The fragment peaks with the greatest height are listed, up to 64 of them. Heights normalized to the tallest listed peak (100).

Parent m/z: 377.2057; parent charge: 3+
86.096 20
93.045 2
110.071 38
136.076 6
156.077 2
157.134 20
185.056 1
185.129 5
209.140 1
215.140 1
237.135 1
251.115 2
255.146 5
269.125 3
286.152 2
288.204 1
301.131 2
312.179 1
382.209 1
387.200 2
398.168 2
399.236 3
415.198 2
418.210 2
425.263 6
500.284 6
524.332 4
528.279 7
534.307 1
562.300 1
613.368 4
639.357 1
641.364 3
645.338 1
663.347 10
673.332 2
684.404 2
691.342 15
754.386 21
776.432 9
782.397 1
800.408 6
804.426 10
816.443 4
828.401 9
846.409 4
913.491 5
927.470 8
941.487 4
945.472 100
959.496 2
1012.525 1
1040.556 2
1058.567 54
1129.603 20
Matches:
1) ALERELYHV [98%]
Modified residues: none
Molecular formula: C51H80N14O15
Calculated monoisotopic mass: 1128.5928 Da
Mass error: +2.2 ppm
Share of listed intensity explained: 45%
Backbone bonds with an ion: 6 of 8
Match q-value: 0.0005
Source protein: DNA-directed RNA polymerase II subunit RPB1 (POLR2A, P24928)
Organism: Homo sapiens
Precursor neutral mass: 1128.595 Da
Stretches of unproven order: R4-L6
Fragment matches:
immonium L/I 86.096
immonium H 110.071
immonium Y 136.076
a2 157.134
b2 185.129
y2-18 237.135
y2 255.146
ER internal 286.152
YH internal 301.131
LER internal 399.236
ERE internal 415.198
y3 418.210
LERE internal 528.279
RELY internal 562.300
y6 816.443
y7-18 927.470
b8 1012.525
y8-18 1040.556
y8 1058.567
parent 1129.603

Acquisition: This sample is of Homo sapiens origin. Sample details: run type: fraction series; strain: SK-N-MC expressing HLA-A*02:01; material: cells; health: Ewing sarcoma; treatment: untreated; extract: HLA class I peptides (bb7.2 immunoprecipitation); fraction: 8. Proteolytic digestion was not part of the sample preparation. Measurements were performed with Orbitrap Fusion as the instrument.